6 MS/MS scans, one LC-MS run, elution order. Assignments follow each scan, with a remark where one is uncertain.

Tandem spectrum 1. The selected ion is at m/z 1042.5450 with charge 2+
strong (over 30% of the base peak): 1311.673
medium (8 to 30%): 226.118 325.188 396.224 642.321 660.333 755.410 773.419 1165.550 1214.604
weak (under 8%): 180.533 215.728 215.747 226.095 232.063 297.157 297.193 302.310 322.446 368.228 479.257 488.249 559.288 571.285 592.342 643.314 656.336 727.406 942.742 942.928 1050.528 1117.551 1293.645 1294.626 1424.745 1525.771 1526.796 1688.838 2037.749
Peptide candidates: {"APQVYTIPPPKEQMAK[Carbamyl]DK": "20%", "APQVYTIPPPK[Carbamyl]EQMAKDK": "15%"}
Positional isomers that this scan does not fully resolve.
Precursor neutral mass: 2083.075 Da
Fragment matches (top candidate):
1117.551 → y9
1214.604 → y10
1311.673 → y11
656.336 → y11++
1424.745 → y12
1688.838 → y14
297.157 → b3
396.224 → b4
559.288 → b5
660.333 → b6
773.419 → b7
1293.645 → y11-H2O
1294.626 → y11-NH3
642.321 → b6-H2O
643.314 → b6-NH3
755.410 → b7-H2O
368.228 → a4
226.118 → PQ internal
325.188 → PQV internal
488.249 → PQVY internal

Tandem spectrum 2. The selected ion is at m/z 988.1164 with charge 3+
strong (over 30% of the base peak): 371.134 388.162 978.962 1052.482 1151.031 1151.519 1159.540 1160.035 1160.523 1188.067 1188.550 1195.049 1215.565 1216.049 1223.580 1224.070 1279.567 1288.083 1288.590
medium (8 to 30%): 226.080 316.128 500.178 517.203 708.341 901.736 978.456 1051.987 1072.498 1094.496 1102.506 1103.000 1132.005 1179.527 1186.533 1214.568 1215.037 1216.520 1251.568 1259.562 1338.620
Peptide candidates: {"SNWEAGNTFTC[Carbamidomethyl]SVLHEGLHNHHTE[Carbamidomethyl]K": "15%", "SNWEAGNTFTC[Carbamidomethyl]SVLHEGLHNH[Carbamidomethyl]HTEK": "10%", "SNWEAGNTFTC[Carbamidomethyl]SVLHEGLHNHH[Carbamidomethyl]TEK": "10%"}
Positional isomers that this scan does not fully resolve.
Precursor neutral mass: 2961.327 Da
Fragment matches (top candidate):
708.341 → y5
978.456 → y16++
1051.987 → y17++
1102.506 → y18++
1159.540 → y19++
1188.067 → y20++
1223.580 → y21++
1288.083 → y22++
388.162 → b3
517.203 → b4
1151.031 → y19-NH3++
1179.527 → y20-NH3++
1214.568 → y21-H2O++
1215.037 → y21-NH3++
1279.567 → y22-NH3++
371.134 → b3-NH3
500.178 → b4-NH3
978.962 → y16++ iso1
1052.482 → y17++ iso1
1103.000 → y18++ iso1
1160.035 → y19++ iso1
1288.590 → y22++ iso1

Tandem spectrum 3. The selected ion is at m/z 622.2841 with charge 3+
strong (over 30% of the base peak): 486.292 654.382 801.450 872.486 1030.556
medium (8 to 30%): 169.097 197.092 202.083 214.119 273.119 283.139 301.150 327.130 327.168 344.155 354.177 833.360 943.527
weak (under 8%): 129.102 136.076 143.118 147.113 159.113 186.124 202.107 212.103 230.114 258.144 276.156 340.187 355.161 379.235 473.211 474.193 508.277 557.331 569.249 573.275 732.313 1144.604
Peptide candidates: {"LNSVTTEDTATYYC[Carbamidomethyl]AR": "20%", "[Carbamidomethyl]-ITSVDTADTATYYC[Carbamidomethyl]AR": "20%", "ITSVDTAD[Carbamidomethyl]TATYYC[Carbamidomethyl]AR": "10%", "ITSVD[Carbamidomethyl]TADTATYYC[Carbamidomethyl]AR": "5%"}
Precursor neutral mass: 1863.830 Da
Fragment matches (top candidate):
569.249 → y4
732.313 → y5
833.360 → y6
136.076 → imm Y

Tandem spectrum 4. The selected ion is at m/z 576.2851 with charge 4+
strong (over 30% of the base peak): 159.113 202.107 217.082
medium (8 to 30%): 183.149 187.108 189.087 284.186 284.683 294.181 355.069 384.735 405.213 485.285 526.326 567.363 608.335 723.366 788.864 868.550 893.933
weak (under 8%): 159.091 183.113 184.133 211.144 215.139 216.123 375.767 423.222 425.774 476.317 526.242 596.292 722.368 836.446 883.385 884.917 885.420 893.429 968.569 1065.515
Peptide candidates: no reliable match
Precursor neutral mass: 2301.111 Da

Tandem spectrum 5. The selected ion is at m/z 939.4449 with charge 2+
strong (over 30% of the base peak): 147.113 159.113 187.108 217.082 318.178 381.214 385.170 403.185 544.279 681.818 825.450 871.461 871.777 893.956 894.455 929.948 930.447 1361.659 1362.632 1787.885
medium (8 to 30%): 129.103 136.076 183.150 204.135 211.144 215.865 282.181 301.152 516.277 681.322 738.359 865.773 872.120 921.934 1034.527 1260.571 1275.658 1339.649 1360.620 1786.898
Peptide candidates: unknown
Precursor neutral mass: 1876.875 Da

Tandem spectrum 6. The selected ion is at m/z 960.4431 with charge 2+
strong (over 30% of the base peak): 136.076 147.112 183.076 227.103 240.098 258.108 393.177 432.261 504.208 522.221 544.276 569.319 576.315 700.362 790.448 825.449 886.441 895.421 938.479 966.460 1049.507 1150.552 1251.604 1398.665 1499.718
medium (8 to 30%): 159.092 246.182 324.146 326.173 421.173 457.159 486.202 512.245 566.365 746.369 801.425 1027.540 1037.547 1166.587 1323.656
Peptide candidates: {"[Acetyl]-ASGYTFTTYWMHWVK": "90%"}
Monoisotopic mass: 1918.8712 Da; Precursor mass error: +0.2 ppm; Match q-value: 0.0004; Protein match: ScFv 6H8 protein (scFv 6H8, Q7TQM2); Precursor neutral mass: 1918.872 Da
Fragment matches:
147.112 → y1
246.182 → y2
432.261 → y3
569.319 → y4
700.362 → y5
886.441 → y6
1049.507 → y7
1150.552 → y8
1251.604 → y9
1398.665 → y10
1499.718 → y11
258.108 → b3
421.173 → b4
522.221 → b5
183.076 → b2-H2O
240.098 → b3-H2O
504.208 → b5-H2O
393.177 → a4
324.146 → HW internal
136.076 → imm Y
159.092 → imm W

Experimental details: The sample was sourced from Mus musculus. The digest was prepared with trypsin. Measured on Q Exactive HF (HCD).